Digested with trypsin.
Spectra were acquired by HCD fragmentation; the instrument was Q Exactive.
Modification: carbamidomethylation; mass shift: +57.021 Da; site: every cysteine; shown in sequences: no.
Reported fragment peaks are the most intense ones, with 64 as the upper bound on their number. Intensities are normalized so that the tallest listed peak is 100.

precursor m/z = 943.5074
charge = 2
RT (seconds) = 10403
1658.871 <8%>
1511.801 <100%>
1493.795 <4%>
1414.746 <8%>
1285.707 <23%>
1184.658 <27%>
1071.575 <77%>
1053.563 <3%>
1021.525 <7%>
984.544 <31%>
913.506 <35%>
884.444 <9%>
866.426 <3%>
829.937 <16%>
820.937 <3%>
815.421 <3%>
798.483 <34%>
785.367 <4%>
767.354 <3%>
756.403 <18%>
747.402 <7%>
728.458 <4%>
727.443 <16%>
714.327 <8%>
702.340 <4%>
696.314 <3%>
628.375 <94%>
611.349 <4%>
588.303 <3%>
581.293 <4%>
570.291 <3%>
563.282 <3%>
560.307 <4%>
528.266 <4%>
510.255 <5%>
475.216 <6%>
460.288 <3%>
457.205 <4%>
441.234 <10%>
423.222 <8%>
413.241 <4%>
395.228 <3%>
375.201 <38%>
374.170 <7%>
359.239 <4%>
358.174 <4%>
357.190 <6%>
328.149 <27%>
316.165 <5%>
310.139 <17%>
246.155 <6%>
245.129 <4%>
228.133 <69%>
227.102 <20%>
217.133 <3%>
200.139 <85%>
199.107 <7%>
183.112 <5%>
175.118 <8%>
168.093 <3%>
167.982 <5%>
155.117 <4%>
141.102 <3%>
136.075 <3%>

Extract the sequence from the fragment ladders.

Neutral mass 1885.000 Da (precursor m/z 943.5074, 2+).

The y-ion series, read from the C-terminus, with a start of 19.018 (water plus a proton):
y1 175.118: +156.100 = R
y2 246.155: +71.037 = A
y3 359.239: +113.084 = L/I
y4 460.288: +101.049 = T
y6 628.375: +168.087 = a gap consistent with A + P
y7 727.443: +99.068 = V
y8 798.483: +71.040 = A
y9 913.506: +115.023 = D
y10 984.544: +71.038 = A
y11 1071.575: +87.031 = S
y12 1184.658: +113.083 = L/I
y13 1285.707: +101.049 = T
y14 1414.746: +129.039 = E
y15 1511.801: +97.055 = P
y16 1658.871: +147.070 = F
How far from the last y ion to MH+? 227.14 = a gap consistent with A + R, or L/I + N, or Q + V

b series (read from the N-terminus; start 1.007, a proton):
b2 228.133: +227.126 = a gap consistent with A + R, or L/I + N, or Q + V
b3 375.201: +147.068 = F
b? 702.340: +327.139 = a gap of unknown composition
b? 815.421: +113.081 = L/I

From these steps alone: [gap 227.126]FPETLSADAV[gap 168.087]TLAR. Read L as L or I.

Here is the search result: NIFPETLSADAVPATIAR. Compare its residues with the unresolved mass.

227.126: NI, 227.127 by calculation
168.087: PA, 168.090 by calculation
Peptide mass: 1884.995 Da (calculated).

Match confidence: 0.99
Peak annotations:
ion	m/z
y1	175.12
internal-PE-CO	199.11
a2	200.14
internal-FP-CO	217.13
internal-PE	227.10
b2	228.13
internal-FP	245.13
y2	246.16
internal-PET-H2O	310.14
internal-PET	328.15
b3-H2O	357.19
b3-NH3	358.17
y3	359.24
internal-FPE	374.17
b3	375.20
internal-PETL	441.23
y4	460.29
internal-FPET	475.22
internal-PETLS	528.27
y6-NH3	611.35
y6	628.38
b6	702.34
y7	727.44
y15-H2O²⁺	747.40
y15²⁺	756.40
y8	798.48
b7	815.42
y16-H2O²⁺	820.94
y16²⁺	829.94
b8-H2O	884.44
y9	913.51
y10	984.54
y11-H2O	1053.56
y11	1071.58
y12	1184.66
y13	1285.71
y14	1414.75
y15-H2O	1493.80
y15	1511.80
y16	1658.87